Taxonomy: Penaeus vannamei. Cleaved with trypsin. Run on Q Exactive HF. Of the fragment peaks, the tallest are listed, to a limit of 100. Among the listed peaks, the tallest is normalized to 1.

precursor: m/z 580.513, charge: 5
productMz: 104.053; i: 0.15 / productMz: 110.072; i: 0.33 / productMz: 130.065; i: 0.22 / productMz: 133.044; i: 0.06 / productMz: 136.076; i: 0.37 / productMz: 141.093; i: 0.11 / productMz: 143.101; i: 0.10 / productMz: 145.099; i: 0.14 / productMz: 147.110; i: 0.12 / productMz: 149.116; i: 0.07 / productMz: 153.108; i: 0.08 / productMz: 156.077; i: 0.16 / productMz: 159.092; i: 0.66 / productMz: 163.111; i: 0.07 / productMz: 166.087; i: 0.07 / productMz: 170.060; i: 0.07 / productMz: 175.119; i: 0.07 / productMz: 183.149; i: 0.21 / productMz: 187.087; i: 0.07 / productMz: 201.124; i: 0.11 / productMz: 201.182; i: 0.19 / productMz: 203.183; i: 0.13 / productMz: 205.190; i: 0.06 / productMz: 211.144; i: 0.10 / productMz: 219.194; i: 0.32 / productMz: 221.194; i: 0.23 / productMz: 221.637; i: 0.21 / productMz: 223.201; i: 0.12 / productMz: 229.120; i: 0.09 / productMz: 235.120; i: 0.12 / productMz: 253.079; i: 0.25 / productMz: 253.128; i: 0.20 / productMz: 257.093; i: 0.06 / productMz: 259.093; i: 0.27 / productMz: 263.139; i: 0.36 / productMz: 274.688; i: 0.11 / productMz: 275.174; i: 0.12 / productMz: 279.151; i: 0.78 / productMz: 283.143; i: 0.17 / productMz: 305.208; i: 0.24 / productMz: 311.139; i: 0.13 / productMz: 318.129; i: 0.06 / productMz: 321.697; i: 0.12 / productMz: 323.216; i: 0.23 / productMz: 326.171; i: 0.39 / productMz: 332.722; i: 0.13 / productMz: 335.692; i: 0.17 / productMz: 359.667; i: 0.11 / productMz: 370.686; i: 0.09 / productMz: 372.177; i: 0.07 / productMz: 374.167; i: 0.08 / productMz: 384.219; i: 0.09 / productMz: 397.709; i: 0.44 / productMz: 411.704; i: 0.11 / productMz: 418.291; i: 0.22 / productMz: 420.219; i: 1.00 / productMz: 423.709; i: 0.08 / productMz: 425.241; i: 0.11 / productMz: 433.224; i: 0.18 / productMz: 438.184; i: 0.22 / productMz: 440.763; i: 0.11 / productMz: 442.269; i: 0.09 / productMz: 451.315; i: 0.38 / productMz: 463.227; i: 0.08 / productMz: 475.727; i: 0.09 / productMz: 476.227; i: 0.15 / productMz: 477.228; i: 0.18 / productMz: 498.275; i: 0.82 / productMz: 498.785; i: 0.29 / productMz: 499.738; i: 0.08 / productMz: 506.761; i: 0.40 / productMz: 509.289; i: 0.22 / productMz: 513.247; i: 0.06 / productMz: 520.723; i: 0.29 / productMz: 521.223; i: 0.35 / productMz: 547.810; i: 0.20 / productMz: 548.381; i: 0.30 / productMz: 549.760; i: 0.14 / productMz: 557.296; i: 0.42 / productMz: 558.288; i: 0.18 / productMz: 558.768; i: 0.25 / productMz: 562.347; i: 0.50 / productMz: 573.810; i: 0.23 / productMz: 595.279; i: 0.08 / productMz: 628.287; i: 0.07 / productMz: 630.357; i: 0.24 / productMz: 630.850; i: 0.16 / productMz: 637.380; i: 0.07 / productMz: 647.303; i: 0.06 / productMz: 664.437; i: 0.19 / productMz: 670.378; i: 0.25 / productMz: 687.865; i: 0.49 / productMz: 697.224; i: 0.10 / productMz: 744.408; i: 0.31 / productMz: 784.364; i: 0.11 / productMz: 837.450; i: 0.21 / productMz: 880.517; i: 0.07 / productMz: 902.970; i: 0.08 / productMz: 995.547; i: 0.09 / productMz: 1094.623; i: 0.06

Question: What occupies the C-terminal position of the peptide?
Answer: R, that is, arginine.

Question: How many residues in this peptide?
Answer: The peptide has 19 residues.

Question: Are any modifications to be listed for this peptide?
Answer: Yes. On the peptide: an iTRAQ 8-plex tag on the N-terminus and an iTRAQ 8-plex tag on K18.

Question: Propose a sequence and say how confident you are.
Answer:
1. (+304.21)-HDLPLDVMWLDIEHTDGK(+304.21)R - high

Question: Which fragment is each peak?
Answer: imm(M) (104.05) | imm(H) (110.07) | imm(W) (159.09) | y1 (175.12) | b1^2 (221.64) | b2^2 (279.15) | int. DLP (326.17) | y3^2 (332.72) | b3^2 (335.69) | b4^2 (384.22) | int. PLDV (425.24) | b5^2 (440.76) | b1 (442.27) | b6^2 (498.28) | y6^2 (509.29) | b7^2 (547.81) | b2 (557.30) | y7^2 (573.81) | y8^2 (630.36) | y3 (664.44) | b3 (670.38) | y9^2 (687.87) | y10^2 (744.41) | y11^2 (837.45) | b5 (880.52) | y12^2 (902.97) | b6 (995.55) | b7 (1094.62)

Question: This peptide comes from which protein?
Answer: Glucosidase II subunit alpha (C7M84_001073, A0A3R7PRD0), residues 393 to 411.

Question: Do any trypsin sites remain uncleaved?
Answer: Yes, 1: after K18.